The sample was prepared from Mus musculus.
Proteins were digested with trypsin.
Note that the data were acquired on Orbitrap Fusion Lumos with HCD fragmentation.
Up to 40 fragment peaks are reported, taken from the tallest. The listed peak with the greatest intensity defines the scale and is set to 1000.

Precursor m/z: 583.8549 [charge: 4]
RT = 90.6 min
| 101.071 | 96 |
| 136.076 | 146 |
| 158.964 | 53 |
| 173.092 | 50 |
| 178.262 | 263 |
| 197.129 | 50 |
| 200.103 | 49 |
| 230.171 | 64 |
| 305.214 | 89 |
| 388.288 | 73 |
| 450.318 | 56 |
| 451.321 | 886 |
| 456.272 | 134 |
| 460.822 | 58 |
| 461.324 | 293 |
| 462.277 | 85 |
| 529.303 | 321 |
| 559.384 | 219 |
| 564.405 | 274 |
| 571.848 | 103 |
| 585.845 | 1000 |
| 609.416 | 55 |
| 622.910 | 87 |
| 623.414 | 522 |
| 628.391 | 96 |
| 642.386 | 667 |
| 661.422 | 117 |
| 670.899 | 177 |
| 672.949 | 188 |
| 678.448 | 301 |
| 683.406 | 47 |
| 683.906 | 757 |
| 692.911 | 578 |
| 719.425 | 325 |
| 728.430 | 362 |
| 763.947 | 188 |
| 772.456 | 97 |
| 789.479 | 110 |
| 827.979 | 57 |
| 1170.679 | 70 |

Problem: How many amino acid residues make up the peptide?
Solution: Number of residues: 15.

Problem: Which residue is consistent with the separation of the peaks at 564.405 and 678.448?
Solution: Here the gap is 114.043, a match for asparagine (N) with its residue mass of 114.043.

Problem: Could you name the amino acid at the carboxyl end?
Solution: Lysine (K)

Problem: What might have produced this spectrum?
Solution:
1. [+304.2071]-RPQLEELITAAQNLK[+304.2071], probability 99%

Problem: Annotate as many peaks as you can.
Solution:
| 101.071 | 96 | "immonium Q"
| 136.076 | 146 | "?"
| 158.964 | 53 | "?"
| 173.092 | 50 | "internal-TA"
| 178.262 | 263 | "?"
| 197.129 | 50 | "?"
| 200.103 | 49 | "internal-AQ"
| 230.171 | 64 | "?"
| 305.214 | 89 | "whole tag"
| 388.288 | 73 | "?"
| 450.318 | 56 | "?"
| 451.321 | 886 | "y1"
| 456.272 | 134 | "b5-NH3++"
| 460.822 | 58 | "?"
| 461.324 | 293 | "?"
| 462.277 | 85 | "?"
| 529.303 | 321 | "b6++"
| 559.384 | 219 | "?"
| 564.405 | 274 | "y2"
| 571.848 | 103 | "?"
| 585.845 | 1000 | "b7++"
| 609.416 | 55 | "?"
| 622.910 | 87 | "?"
| 623.414 | 522 | "?"
| 628.391 | 96 | "?"
| 642.386 | 667 | "b8++"
| 661.422 | 117 | "y3-NH3"
| 670.899 | 177 | "?"
| 672.949 | 188 | "?"
| 678.448 | 301 | "y3"
| 683.406 | 47 | "?"
| 683.906 | 757 | "b9-H2O++"
| 692.911 | 578 | "b9++"
| 719.425 | 325 | "b10-H2O++"
| 728.430 | 362 | "b10++"
| 763.947 | 188 | "b11++"
| 772.456 | 97 | "?"
| 789.479 | 110 | "y4-NH3"
| 827.979 | 57 | "b12++"
| 1170.679 | 70 | "b7"

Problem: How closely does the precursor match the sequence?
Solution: The m/z calculates to 583.8516, so the error is +5.7 ppm.

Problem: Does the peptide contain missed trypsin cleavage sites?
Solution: The peptide contains none.